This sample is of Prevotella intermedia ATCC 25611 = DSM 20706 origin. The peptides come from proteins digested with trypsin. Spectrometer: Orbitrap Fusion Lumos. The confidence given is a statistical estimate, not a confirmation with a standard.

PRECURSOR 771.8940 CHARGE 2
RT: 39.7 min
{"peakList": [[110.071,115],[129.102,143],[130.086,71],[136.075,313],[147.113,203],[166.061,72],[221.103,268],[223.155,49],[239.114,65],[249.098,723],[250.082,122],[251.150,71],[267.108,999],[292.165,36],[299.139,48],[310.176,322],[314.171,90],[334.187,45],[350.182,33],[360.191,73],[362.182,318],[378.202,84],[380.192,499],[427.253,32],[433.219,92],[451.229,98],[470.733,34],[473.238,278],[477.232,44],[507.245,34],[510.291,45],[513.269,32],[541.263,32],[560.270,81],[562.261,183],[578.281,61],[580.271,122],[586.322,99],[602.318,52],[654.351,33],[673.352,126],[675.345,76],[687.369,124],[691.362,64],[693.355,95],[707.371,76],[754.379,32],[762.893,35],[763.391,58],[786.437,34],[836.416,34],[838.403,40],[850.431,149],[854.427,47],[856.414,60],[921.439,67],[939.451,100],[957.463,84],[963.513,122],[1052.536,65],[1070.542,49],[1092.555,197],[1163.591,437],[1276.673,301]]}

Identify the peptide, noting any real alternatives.
EHLAEIYTLYYK - very strong, 99%

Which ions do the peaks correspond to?
110.071,imm. H
129.102,y1-H2O
130.086,y1-NH3
136.075,imm. Y
147.113,y1
223.155,internal HL-CO
239.114,a2
249.098,b2-H2O
251.150,internal HL
267.108,b2
292.165,y2-H2O
310.176,y2
314.171,internal LAE
360.191,internal IYT-H2O
362.182,b3-H2O
378.202,internal IYT
380.192,b3
427.253,internal LAEI
433.219,b4-H2O
451.229,b4
473.238,y3
477.232,internal AEIY
507.245,internal EIYT
541.263,internal YTLY
562.261,b5-H2O
580.271,b5
586.322,y4
675.345,b6-H2O
687.369,y5
693.355,b6
707.371,y11²⁺
762.893,prec-H2O²⁺
763.391,prec-H2O²⁺ 13C
838.403,b7-H2O
850.431,y6
856.414,b7
939.451,b8-H2O
957.463,b8
963.513,y7
1052.536,b9-H2O
1070.542,b9
1092.555,y8
1163.591,y9
1276.673,y10